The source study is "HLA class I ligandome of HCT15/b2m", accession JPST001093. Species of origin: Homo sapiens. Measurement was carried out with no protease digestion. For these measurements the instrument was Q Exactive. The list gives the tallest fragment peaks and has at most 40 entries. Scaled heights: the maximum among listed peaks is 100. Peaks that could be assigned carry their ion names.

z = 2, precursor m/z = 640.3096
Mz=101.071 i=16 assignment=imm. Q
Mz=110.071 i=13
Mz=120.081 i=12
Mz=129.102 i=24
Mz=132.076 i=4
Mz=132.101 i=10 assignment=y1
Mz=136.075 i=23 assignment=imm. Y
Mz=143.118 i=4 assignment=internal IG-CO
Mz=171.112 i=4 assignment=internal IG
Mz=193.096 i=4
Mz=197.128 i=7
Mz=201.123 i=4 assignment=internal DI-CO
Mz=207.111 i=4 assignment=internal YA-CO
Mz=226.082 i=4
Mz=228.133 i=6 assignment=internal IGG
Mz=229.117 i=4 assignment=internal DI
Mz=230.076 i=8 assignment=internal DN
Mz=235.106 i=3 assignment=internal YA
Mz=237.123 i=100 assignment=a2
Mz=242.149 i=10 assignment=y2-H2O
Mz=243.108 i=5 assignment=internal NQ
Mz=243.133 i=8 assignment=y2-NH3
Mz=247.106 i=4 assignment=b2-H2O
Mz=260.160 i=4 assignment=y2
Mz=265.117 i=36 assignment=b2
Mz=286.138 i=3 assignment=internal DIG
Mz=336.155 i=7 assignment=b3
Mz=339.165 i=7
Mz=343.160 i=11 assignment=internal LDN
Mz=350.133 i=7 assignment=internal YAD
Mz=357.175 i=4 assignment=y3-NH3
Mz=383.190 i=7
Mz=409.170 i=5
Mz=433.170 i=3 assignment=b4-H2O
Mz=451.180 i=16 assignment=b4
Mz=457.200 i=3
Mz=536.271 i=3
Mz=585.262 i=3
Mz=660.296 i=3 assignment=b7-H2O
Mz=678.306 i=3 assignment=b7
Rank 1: TYADIGGLDNQI (99%)
Modified residues: none; Molecular formula: C55H86N14O21; Theoretical neutral mass: 1278.6092 Da; Precursor error: -3.6 ppm; Bond coverage: 6 of 11; Source protein: 26S proteasome regulatory subunit 4 (PSMC1, P62191); Protein's organism: Homo sapiens; Precursor neutral mass: 1278.605 Da; Residues the ladder does not order: T1-Y2, I5-G7, L8-N10